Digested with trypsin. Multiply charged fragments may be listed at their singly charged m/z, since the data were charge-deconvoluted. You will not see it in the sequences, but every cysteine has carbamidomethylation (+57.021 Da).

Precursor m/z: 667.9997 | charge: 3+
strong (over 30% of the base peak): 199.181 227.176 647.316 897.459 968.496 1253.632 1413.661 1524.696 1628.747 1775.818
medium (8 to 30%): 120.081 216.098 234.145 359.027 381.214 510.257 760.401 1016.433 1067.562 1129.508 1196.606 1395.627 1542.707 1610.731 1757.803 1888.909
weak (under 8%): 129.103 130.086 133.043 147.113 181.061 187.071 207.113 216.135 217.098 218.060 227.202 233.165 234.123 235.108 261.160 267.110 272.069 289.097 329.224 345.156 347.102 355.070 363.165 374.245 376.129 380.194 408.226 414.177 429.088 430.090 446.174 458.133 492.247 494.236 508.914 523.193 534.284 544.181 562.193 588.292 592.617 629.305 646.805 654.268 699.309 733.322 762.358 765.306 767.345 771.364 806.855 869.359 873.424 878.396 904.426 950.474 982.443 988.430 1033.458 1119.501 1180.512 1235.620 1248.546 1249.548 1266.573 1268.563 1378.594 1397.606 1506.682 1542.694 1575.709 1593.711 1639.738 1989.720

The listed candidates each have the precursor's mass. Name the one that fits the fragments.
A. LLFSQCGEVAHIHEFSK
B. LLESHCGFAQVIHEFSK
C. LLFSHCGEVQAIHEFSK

Best fit: A

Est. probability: 99%
Fragment annotation: 120.081 [imm. F], 129.103 [y1-H2O+], 130.086 [y1-NH3+], 133.043 [imm. C(cam)], 147.113 [y1+], 187.071 [int GE], 199.181 [a2+], 207.113 [int FS-CO], 216.098 [int SQ], 216.135 [y2-H2O+], 217.098 [int FS-H2O], 218.060 [int CG], 227.176 [b2+], 233.165 [int LF-CO], 234.145 [y2+], 235.108 [int FS], 261.160 [int LF], 267.110 [int HE], 289.097 [int QC], 345.156 [int FSQ-H2O], 347.102 [int CGE], 363.165 [int FSQ], 374.245 [b3+], 376.129 [int SQC], 380.194 [int IHE], 381.214 [y3+], 414.177 [int HEF], 446.174 [int CGEV], 492.247 [y4-H2O+], 510.257 [y4+], 534.284 [y9++], 629.305 [y5-H2O+], 647.316 [y5+], 760.401 [y6+], 762.358 [y13-H2O++], 771.364 [y13++], 897.459 [y7+], 968.496 [y8+], 1067.562 [y9+], 1196.606 [y10+], 1235.620 [y11-H2O+], 1253.632 [y11+], 1413.661 [y12+], 1524.696 [y13-NH3+], 1610.731 [y14-H2O+], 1628.747 [y14+], 1757.803 [y15-H2O+], 1775.818 [y15+], 1888.909 [y16+]